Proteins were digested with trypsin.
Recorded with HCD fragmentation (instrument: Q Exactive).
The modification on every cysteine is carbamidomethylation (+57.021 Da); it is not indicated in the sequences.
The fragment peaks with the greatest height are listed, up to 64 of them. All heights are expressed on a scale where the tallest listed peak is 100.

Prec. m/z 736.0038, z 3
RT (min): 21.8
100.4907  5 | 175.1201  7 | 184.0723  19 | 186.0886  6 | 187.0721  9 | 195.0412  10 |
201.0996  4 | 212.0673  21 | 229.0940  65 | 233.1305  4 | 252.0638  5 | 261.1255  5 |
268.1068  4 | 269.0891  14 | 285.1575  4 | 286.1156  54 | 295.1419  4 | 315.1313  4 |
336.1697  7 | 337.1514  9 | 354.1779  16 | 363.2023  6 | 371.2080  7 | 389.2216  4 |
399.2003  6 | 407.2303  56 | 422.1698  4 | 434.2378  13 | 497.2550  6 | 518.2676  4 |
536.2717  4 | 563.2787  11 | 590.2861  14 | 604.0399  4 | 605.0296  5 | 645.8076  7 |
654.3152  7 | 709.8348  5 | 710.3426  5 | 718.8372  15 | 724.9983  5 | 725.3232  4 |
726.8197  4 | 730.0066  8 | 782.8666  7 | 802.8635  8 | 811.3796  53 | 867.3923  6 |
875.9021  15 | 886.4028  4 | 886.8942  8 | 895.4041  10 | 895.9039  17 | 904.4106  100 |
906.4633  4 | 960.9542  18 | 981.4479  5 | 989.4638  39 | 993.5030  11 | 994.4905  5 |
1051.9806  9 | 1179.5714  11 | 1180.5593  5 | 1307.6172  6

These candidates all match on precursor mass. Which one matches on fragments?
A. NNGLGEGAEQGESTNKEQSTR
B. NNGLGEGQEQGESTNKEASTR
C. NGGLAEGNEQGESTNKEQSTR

Answer: B
b and y ions matched: 13 for A, 22 for B and 6 for C.

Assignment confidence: 99%
Ion assignments:
m/z 175.12: y1
m/z 363.20: y3
m/z 434.24: y4
m/z 563.28: y5
m/z 906.46: y8
m/z 993.50: y9
m/z 497.26: y9++
m/z 1179.57: y11
m/z 590.29: y11++
m/z 1307.62: y12
m/z 654.32: y12++
m/z 718.84: y13++
m/z 782.87: y14++
m/z 811.38: y15++
m/z 875.90: y16++
m/z 904.41: y17++
m/z 960.95: y18++
m/z 989.46: y19++
m/z 229.09: b2
m/z 286.12: b3
m/z 399.20: b4
m/z 886.89: b17++
m/z 645.81: y12-NH3++
m/z 709.83: y13-H2O++
m/z 802.86: y15-NH3++
m/z 867.39: y16-NH3++
m/z 895.40: y17-H2O++
m/z 895.90: y17-NH3++
m/z 212.07: b2-NH3
m/z 268.11: b3-H2O
m/z 269.09: b3-NH3
m/z 201.10: a2
m/z 371.21: a4
m/z 730.01: precursor-H2O+++
m/z 186.09: internal GQ
m/z 187.07: internal GE
m/z 285.16: internal NGL
m/z 315.13: internal EGQ
m/z 710.34: y13-H2O++ 13C